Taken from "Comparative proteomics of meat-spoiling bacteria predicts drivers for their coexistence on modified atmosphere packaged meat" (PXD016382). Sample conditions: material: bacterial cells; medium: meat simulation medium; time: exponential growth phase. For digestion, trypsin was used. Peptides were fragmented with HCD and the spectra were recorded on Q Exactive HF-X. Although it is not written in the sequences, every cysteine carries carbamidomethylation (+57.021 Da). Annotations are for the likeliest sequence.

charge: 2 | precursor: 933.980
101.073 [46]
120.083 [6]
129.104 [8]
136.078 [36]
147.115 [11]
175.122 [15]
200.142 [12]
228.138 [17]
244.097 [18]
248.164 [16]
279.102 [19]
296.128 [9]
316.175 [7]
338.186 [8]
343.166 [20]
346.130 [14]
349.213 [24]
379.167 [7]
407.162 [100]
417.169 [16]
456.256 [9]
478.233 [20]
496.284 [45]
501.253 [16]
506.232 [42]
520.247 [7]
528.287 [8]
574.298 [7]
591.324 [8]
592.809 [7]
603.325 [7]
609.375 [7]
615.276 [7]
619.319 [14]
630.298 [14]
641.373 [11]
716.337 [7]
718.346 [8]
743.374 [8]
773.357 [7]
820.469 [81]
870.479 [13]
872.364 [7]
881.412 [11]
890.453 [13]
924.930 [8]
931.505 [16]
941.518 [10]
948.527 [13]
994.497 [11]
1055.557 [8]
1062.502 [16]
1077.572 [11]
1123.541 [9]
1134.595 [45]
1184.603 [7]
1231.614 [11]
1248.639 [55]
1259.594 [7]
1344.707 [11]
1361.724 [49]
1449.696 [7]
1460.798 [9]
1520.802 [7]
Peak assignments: immonium Q at 101.073 | immonium F at 120.083 | y1-H2O at 129.104 | immonium Y at 136.078 | y1 at 147.115 | int. QV-CO at 200.142 | int. QV at 228.138 | int. DQ at 244.097 | y2 at 248.164 | b2 at 279.102 | int. DQV at 343.166 | y3 at 349.213 | a3 at 379.167 | b3 at 407.162 | a4 at 478.233 | y4 at 496.284 | b4 at 506.232 | a5 at 591.324 | y5 at 609.375 | b5 at 619.319 | b6-NH3 at 716.337 | b7-NH3 at 773.357 | y7 at 820.469 | y8-NH3 at 931.505 | y8 at 948.527 | y9 at 1077.572 | y10 at 1134.595 | y11-NH3 at 1231.614 | y11 at 1248.639 | y12-NH3 at 1344.707 | y12 at 1361.724 | y13 at 1460.798
First choice: YDQVLNGEQPNIFTTK - 99%
Modified residues: none
Molecular formula: C83H127N21O28
Calculated monoisotopic mass: 1865.9159 Da
Cleavages seen: 13 of 15
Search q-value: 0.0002
Protein: Gfo/Idh/MocA family oxidoreductase (BTBSAS_160018, A0A1D2KBP8)
Organism: Brochothrix thermosphacta
Measured neutral mass: 1865.945 Da
Stretches of unproven order: Y1-D2, P10-N11